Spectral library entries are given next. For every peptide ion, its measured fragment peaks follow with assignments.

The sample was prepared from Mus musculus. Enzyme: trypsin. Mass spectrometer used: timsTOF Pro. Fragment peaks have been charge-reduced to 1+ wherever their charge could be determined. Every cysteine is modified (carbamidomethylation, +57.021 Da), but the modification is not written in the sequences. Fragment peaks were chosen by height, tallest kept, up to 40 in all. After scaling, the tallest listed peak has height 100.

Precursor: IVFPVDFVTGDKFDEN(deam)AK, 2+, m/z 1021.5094
	312.15 : 6.41% = internal PVD
	360.23 : 3.06% = b_3
	457.28 : 1.56% = b_4
	459.22 : 10.14% = internal FPVD
	462.21 : 4.20%
	530.30 : 1.84%
	556.34 : 4.63% = b_5
	559.29 : 3.52%
	577.24 : 3.56% = y_5
	607.29 : 3.23%
	635.26 : 3.01%
	659.33 : 1.50% = internal PVDFVT
	671.37 : 6.24% = b_6
	705.35 : 1.94%
	707.37 : 1.51%
	724.31 : 4.39% = y_6
	744.34 : 1.48%
	806.42 : 1.68%
	818.45 : 3.11% = b_7
	853.41 : 1.82%
	856.90 : 1.52%
	906.42 : 4.33% = y_16-H2O(2+)
	950.43 : 1.49%
	964.97 : 2.62% = y_17(2+)
	979.40 : 2.86%
	1018.55 : 1.69% = b_9
	1024.46 : 5.23% = y_9
	1125.50 : 10.16% = y_10
	1224.57 : 3.76% = y_11
	1371.64 : 2.21% = y_12
	1372.65 : 3.28% = y_12 M+1
	1486.66 : 2.24% = y_13
	1487.68 : 2.41%
	1585.73 : 1.54% = y_14
	1612.71 : 2.67%
	1664.78 : 4.29% = y_15-H2O
	1682.79 : 96.83% = y_15
	1829.86 : 72.17% = y_16
	2023.99 : 3.00%
	2042.01 : 100.00% = precursor
Estimated confidence: probable